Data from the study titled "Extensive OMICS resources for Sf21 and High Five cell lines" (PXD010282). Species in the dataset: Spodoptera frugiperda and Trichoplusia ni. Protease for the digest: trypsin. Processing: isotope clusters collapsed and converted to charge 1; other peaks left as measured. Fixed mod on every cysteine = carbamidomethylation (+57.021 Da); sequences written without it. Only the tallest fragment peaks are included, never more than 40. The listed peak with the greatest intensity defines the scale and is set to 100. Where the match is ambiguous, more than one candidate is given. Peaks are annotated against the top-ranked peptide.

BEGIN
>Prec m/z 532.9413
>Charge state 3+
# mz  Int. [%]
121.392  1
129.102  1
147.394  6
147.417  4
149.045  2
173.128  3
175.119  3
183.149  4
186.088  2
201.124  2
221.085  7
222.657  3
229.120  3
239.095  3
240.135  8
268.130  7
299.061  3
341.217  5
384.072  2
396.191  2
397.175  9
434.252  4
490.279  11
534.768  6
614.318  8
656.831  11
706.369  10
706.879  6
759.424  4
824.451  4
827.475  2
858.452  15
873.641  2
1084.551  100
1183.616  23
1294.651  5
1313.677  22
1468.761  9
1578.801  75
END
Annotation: 175.119 y1 +R; 222.657 y3^2 +LR; 858.452 y7; 1084.551 y9 +PE; 1183.616 y10 +V; 656.831 y11^2 +E; 706.369 y12^2 +V; 1468.761 y13 +G; 186.088 b2 +QG; 1294.651 y11-H2O; 268.130 b3-NH3; 396.191 b4-H2O; 397.175 b4-NH3; 201.124 int VE-CO; 229.120 int VE
Candidate peptides: {"QGVEVPEGQNDLRR": "high"}
PTMs: none | Monoisotopic mass: 1595.8016 Da | Error: +0.3 ppm | Bond coverage: 8 of 13 | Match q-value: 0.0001 | Precursor neutral mass: 1595.802 Da | Residues the ladder does not order: P6-E7, G8-D11, L12-R13